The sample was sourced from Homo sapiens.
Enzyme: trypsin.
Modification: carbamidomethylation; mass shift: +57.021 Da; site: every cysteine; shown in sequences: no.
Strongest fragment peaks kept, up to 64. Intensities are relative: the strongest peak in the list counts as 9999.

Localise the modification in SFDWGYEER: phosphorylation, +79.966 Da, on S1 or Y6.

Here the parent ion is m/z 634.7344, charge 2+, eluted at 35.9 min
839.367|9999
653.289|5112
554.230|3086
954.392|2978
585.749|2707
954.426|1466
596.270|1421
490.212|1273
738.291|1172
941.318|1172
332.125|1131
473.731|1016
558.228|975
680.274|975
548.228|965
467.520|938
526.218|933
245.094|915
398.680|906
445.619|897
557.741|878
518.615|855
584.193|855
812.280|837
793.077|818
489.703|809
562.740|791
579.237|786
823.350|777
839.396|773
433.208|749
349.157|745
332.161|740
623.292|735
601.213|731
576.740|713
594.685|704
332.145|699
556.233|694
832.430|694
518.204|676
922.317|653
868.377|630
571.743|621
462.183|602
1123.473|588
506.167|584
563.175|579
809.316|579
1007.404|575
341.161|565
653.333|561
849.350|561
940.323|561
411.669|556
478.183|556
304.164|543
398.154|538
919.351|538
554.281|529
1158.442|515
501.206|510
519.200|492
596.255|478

The peptide is S[+79.9663]FDWGYEER, with the modification on S1. When tested against y5 at 653.289, y6 at 839.367 and y7 at 954.392, the placement at S1 holds and the placement at Y6 does not.

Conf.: 99%
Identified fragments: {"304.164": "y2", "332.125": "b3-H3PO4", "411.669": "y6-NH3++", "433.208": "y3", "518.204": "b4-H3PO4", "579.237": "y4-NH3", "585.749": "parent-H3PO4++", "596.270": "y4", "653.289": "y5", "738.291": "b6-H3PO4", "839.367": "y6", "954.392": "y7"}